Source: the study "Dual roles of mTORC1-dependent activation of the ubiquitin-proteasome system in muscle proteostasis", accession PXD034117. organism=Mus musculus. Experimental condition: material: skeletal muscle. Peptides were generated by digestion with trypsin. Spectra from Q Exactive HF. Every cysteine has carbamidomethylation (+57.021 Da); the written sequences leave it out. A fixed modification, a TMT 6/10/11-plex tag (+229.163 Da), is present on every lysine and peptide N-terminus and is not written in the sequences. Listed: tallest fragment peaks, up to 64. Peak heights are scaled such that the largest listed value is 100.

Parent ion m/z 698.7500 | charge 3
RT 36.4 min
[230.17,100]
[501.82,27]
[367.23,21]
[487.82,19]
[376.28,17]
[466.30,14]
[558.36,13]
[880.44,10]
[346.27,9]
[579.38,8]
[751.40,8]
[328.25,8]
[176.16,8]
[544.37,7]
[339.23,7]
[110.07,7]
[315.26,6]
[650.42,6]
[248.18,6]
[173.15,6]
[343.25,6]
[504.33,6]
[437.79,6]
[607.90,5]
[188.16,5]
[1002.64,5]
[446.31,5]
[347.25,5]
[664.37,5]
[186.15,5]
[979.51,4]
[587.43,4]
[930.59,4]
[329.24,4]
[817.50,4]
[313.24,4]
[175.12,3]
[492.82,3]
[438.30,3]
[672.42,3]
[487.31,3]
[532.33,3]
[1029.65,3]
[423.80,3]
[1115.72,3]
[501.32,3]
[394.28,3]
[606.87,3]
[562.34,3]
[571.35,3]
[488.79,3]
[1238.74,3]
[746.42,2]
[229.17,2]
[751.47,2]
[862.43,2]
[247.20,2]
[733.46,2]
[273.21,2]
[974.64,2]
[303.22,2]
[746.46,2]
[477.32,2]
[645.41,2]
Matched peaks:
- y1 +K, 376.28
- y2 +Q, 504.33
- y3 +C, 664.37
- y4 +S, 751.40
- y5 +E, 880.44
- y6 +V, 979.51
- b1 +K, 587.43
- b3^2+ +LS, 394.28
- b4^2+ +S, 437.79
- b5 +Q, 1002.64
- b5^2+, 501.82
- b6 +L, 1115.72
- b6^2+, 558.36
- b7^2+ +V, 607.90
- b8^2+ +E, 672.42
- y2-17, 487.31
- y5-18, 862.43
- b5-18^2+, 492.82
- a5, 974.64
- whole tag, 230.17
Match: KLSSQLVESCQK (99%)
PTMs: only the fixed ones
Calculated mass: 2093.2123 Da
Explained intensity: 50%
Observed mass: 2093.228 Da